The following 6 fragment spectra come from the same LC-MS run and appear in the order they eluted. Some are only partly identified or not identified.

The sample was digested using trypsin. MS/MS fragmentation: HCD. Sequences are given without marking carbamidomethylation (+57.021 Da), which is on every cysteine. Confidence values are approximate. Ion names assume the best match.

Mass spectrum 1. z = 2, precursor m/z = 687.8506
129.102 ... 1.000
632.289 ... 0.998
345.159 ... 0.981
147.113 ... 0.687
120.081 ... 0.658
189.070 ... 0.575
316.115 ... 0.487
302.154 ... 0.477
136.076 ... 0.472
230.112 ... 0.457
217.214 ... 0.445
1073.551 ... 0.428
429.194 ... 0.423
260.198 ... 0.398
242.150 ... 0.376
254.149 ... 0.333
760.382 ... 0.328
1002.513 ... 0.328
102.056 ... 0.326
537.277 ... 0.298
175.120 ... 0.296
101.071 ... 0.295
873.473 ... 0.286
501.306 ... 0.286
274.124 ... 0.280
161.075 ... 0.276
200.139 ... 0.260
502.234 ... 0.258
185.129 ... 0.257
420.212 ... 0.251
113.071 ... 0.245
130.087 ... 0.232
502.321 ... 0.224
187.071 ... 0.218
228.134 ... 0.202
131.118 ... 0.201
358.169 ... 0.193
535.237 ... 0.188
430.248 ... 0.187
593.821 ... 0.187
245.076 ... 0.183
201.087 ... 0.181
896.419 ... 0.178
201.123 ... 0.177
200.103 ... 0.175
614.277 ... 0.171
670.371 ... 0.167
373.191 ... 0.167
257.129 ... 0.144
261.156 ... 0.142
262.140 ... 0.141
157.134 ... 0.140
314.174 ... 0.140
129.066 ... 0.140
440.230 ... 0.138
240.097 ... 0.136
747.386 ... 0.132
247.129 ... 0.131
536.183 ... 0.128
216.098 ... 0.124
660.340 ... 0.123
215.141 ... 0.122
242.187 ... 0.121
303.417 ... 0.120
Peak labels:
m/z 102.056: imm. E
m/z 129.102: y1-H2O
m/z 130.087: y1-NH3
m/z 147.113: y1
m/z 161.075: a2
m/z 189.070: b2
m/z 262.140: y2
m/z 302.154: b3
m/z 314.174: int(LAE)
m/z 373.191: b4
m/z 420.212: y4
m/z 502.234: b5
m/z 535.237: y5
m/z 537.277: y10²⁺
m/z 593.821: y11²⁺
m/z 614.277: y6-H2O
m/z 632.289: y6
m/z 760.382: y7
m/z 873.473: y8
m/z 1002.513: y9
m/z 1073.551: y10
Call: GMLAEIKPN[+0.9840]GTDK (confidence 0.98)
Modifications: deamidation on N9 | Molecular formula: C58H99N15O21S | Mass error: +0.4 ppm | Backbone bonds with an ion: 10 of 12 | Stretches of unproven order: G1-M2, G10-T11

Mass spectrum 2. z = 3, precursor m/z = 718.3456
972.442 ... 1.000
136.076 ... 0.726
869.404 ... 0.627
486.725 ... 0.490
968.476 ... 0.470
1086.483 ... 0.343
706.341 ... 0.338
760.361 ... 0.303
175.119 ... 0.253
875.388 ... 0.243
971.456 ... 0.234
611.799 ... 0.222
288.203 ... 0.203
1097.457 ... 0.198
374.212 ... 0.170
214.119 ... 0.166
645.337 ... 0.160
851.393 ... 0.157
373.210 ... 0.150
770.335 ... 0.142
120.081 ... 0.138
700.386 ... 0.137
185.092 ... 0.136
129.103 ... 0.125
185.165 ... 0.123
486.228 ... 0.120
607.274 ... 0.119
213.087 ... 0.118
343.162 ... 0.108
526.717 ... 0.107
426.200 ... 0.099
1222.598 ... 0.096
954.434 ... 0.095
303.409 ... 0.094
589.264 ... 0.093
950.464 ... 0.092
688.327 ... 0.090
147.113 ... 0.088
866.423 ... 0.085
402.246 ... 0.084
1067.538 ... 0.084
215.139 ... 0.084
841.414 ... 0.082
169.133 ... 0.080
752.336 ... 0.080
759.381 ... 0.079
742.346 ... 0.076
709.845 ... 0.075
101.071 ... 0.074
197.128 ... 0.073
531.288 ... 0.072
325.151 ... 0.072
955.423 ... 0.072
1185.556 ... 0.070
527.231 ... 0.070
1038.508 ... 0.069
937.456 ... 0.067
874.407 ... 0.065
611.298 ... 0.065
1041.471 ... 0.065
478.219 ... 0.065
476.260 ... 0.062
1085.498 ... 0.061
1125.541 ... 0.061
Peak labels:
m/z 136.076: imm. Y
m/z 169.133: a2
m/z 175.119: y1
m/z 185.092: int(PS)
m/z 197.128: b2
m/z 213.087: int(PD)
m/z 214.119: int(VN)
m/z 288.203: y2
m/z 343.162: int(PSGT)
m/z 402.246: y3
m/z 426.200: int(VNPD)
m/z 486.725: y8²⁺
m/z 531.288: y4
m/z 607.274: int(PSGTTY)
m/z 645.337: y5
m/z 688.327: b7-H2O
m/z 706.341: b7
m/z 742.346: y6-H2O
m/z 760.361: y6
m/z 841.414: a8
m/z 851.393: b8-H2O
m/z 869.404: b8
m/z 875.388: y7
m/z 950.464: b9-H2O
m/z 954.434: y8-H2O
m/z 955.423: y8-NH3
m/z 968.476: b9
m/z 972.442: y8
m/z 1067.538: b10
m/z 1086.483: y9
m/z 1185.556: y10
Call: VPSGTTYYVVNPDN[+0.9840]NENLR (confidence 0.90)
Modifications: deamidation on N14 | Molecular formula: C93H141N25O34 | Mass error: +3.6 ppm | Backbone bonds with an ion: 13 of 18 | Stretches of unproven order: V1-P2, S3-Y7

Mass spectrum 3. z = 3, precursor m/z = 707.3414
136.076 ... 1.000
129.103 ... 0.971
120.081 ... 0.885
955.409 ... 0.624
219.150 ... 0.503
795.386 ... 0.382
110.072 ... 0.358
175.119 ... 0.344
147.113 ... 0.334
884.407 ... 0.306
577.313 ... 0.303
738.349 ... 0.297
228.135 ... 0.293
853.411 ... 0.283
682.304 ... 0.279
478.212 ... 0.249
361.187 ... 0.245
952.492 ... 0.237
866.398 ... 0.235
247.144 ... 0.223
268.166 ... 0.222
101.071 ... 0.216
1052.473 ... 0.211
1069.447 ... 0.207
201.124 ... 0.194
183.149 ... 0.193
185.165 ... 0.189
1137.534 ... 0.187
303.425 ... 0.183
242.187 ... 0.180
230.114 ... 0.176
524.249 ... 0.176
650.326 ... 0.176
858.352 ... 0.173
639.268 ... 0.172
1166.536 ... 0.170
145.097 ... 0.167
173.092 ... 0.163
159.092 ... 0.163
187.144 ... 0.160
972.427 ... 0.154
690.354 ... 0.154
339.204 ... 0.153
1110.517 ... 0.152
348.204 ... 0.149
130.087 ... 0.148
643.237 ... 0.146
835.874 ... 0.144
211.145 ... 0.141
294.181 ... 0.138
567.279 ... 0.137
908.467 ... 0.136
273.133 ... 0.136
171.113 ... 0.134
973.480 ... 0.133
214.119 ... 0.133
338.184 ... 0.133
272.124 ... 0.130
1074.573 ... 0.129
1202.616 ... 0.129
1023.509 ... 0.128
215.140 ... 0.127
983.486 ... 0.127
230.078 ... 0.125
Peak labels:
m/z 136.076: imm. Y
m/z 175.119: y1
m/z 230.114: int(AGT)
m/z 268.166: b3
m/z 478.212: y8²⁺
m/z 690.354: b7
m/z 853.411: b8
m/z 858.352: y7
m/z 952.492: b9
m/z 955.409: y8
m/z 1069.447: y9
Call: VPAGTTYYVVNPDN[-17.0265]DENLR (confidence 0.20); else VPAGTTYYVVNPDNDEN[-17.0265]LR (confidence 0.20)
The peaks do not settle the modification site.

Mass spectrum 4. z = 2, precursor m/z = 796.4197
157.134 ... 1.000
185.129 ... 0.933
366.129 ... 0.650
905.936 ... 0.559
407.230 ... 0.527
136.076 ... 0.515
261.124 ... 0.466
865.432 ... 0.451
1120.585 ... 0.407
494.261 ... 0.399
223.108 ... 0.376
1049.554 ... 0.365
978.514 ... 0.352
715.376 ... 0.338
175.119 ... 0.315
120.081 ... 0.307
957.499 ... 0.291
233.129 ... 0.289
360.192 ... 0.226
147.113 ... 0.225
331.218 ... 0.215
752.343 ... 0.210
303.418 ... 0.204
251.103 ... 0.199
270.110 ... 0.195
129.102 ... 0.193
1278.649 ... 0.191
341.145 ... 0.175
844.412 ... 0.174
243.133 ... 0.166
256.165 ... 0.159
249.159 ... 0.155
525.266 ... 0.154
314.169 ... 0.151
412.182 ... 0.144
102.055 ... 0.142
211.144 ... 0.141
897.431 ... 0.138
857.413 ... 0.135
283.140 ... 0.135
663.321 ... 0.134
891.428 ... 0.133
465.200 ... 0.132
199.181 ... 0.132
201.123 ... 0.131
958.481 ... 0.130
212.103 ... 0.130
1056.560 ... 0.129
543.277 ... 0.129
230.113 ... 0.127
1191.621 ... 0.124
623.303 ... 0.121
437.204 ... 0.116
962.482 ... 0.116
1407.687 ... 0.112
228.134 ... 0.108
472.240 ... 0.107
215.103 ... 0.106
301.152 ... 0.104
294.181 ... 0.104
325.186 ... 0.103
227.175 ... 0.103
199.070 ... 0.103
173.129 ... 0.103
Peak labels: none
Call: unidentified

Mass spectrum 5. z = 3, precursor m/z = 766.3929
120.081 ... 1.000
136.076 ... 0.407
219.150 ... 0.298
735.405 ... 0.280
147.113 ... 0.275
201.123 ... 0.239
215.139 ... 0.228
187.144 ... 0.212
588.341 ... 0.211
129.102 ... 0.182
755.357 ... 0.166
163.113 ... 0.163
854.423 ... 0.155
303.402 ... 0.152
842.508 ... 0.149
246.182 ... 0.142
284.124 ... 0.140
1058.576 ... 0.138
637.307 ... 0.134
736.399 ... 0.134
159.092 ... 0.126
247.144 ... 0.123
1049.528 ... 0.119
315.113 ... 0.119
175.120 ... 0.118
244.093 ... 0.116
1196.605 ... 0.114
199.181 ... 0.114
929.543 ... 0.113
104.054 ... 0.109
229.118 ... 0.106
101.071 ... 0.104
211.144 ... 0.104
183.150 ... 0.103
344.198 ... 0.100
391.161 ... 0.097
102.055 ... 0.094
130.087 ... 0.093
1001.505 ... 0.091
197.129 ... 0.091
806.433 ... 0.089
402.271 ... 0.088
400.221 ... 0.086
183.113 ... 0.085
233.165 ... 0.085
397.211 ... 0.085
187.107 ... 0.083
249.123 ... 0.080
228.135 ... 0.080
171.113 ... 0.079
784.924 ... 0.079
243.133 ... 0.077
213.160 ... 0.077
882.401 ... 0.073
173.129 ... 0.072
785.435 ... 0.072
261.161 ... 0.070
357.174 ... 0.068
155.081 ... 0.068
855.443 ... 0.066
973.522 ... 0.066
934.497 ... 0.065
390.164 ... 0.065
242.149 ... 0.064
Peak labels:
m/z 101.071: imm. Q
m/z 102.055: imm. E
m/z 120.081: imm. F
m/z 129.102: y1-H2O
m/z 130.087: y1-NH3
m/z 147.113: y1
m/z 173.129: y3²⁺
m/z 219.150: a2
m/z 244.093: int(GEG)
m/z 246.182: y2
m/z 247.144: b2
m/z 284.124: int(PGE)
m/z 344.198: b3
m/z 391.161: int(FDQ)
m/z 397.211: int(PGEL)
m/z 402.271: y4
m/z 588.341: y6
m/z 735.405: y7
m/z 806.433: y8
m/z 934.497: y9
m/z 1001.505: b9
m/z 1049.528: y10
m/z 1196.605: y11
Call: FVPGELTQEVFDQAFGEGVVK selected as M+1 (confidence 0.99)
Modifications: none | Molecular formula: C106H158N24O33 | Backbone bonds with an ion: 13 of 20 | Stretches of unproven order: F1-V2, G4-E9, G16-E17

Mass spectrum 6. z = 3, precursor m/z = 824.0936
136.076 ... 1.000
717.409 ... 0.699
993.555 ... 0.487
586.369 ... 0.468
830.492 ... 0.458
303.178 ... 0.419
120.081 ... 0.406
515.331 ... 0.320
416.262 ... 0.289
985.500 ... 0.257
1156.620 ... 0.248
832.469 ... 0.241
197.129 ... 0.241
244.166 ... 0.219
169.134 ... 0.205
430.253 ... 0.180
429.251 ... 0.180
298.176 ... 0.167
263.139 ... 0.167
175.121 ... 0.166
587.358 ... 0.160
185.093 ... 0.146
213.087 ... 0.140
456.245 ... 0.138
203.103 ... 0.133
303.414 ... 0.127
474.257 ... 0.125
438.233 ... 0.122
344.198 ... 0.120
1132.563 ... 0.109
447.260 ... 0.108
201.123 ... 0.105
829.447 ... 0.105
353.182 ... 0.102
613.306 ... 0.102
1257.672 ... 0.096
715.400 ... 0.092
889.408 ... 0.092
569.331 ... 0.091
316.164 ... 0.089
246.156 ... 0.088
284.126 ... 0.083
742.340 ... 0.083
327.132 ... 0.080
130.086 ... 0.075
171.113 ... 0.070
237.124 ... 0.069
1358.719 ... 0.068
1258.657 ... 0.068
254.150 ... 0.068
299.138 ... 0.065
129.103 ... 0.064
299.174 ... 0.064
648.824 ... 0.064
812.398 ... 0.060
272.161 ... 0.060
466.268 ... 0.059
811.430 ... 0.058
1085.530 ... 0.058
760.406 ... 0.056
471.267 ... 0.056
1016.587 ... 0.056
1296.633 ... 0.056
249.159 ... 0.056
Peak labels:
m/z 136.076: imm. Y
m/z 171.113: int(AV)
m/z 175.121: y1
m/z 185.093: int(PD-CO)
m/z 213.087: int(PD)
m/z 246.156: y2
m/z 284.126: int(PDA)
m/z 303.178: y3
m/z 416.262: y4
m/z 515.331: y5
m/z 586.369: y6
m/z 717.409: y7
m/z 830.492: y8
m/z 993.555: y9
Call: NTLAGVEKPDAYTDYLMAVLGAR selected as M+2 (confidence 0.90)
Modifications: none | Molecular formula: C109H174N28O35S | Backbone bonds with an ion: 9 of 22 | Stretches of unproven order: N1-D14